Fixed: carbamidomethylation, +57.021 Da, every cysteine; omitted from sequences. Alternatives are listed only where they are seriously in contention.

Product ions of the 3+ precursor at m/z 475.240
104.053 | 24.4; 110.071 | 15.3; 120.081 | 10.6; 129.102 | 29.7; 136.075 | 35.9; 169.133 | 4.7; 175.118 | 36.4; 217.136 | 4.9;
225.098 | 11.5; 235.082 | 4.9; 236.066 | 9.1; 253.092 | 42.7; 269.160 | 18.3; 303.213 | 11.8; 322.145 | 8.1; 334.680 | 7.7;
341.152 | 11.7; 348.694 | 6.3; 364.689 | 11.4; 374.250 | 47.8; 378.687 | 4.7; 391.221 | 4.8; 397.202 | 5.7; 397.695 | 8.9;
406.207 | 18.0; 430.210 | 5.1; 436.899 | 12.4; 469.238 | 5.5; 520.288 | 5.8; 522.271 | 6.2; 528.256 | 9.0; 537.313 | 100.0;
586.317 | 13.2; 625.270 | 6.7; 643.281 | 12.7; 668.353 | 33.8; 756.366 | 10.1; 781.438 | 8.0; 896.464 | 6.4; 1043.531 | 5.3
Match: DHKFDLMYAKR - 90%
Molecular formula: C64H98N18O17S
Share of listed intensity explained: 82%
Backbone bonds with an ion: 10 of 10
Peak annotations:
- 104.05: imm(M)
- 110.07: imm(H)
- 120.08: imm(F)
- 136.08: imm(Y)
- 175.12: y1+
- 225.10: a2+
- 235.08: b2-H2O+
- 253.09: b2+
- 269.16: y4++
- 303.21: y2+
- 322.15: b5++
- 334.68: y5++
- 374.25: y3+
- 378.69: b6++
- 391.22: y6++
- 436.90: y10+++
- 469.24: p-H2O+++
- 520.29: y4-NH3+
- 522.27: y8++
- 528.26: b4+
- 537.31: y4+
- 586.32: y9++
- 625.27: b5-H2O+
- 643.28: b5+
- 668.35: y5+
- 756.37: b6+
- 781.44: y6+
- 896.46: y7+
- 1043.53: y8+

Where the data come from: The sample is from Homo sapiens. Experimental condition: material: ejaculated spermatozoa. The data were collected using HCD fragmentation.